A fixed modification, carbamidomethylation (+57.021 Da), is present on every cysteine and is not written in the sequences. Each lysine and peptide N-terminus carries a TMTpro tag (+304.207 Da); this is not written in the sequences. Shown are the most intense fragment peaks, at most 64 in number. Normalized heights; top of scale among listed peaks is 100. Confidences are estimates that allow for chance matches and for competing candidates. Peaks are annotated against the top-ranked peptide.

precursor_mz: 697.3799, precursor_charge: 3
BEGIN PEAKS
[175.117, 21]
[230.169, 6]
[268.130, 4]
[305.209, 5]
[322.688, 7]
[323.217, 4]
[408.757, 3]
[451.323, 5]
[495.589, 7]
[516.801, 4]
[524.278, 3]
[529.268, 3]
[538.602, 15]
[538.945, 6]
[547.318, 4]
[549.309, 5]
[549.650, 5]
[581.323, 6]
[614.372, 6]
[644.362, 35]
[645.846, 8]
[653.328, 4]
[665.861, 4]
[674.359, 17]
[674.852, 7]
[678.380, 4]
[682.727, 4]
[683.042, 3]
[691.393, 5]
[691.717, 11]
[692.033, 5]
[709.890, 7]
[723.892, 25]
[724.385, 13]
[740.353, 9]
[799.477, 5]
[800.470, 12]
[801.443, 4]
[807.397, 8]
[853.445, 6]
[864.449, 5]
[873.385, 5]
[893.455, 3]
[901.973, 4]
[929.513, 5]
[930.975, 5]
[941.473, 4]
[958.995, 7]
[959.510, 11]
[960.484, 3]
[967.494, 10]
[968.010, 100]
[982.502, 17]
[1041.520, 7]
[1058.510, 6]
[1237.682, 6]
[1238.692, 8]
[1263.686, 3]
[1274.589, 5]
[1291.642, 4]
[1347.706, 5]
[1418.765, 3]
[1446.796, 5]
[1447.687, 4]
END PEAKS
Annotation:
175.117  y1
547.318  y5
644.362  y6
322.688  y6(2+)
800.470  y8
929.513  y9
516.801  b6(2+)
581.323  b7(2+)
645.846  b8(2+)
1347.706  b9
674.359  b9(2+)
1446.796  b10
723.892  b10(2+)
901.973  b14(2+)
1041.520  y10-NH3
893.455  b14-NH3(2+)
691.393  precursor-H2O(3+)
691.717  precursor-NH3(3+)
Sequences that fit:
1. IRLESEEEGVPSTAIR 99%
Molecular formula: C83[13C]7H153N23[15N]2O31
Calculated mass: 2089.1340 Da
Cleavages seen: 8 of 15
Observed mass: 2089.118 Da
Residues the ladder does not order: I1-E6, S12-A14

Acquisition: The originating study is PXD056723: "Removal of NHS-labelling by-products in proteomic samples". Species listed for the study: Homo sapiens and Bos taurus. Experimental condition: strain: Expi293; material: cell line tryptic peptides; treatment: Tris quench. The peptides come from proteins digested with trypsin. Spectra were acquired by HCD fragmentation; the instrument was Orbitrap Ascend.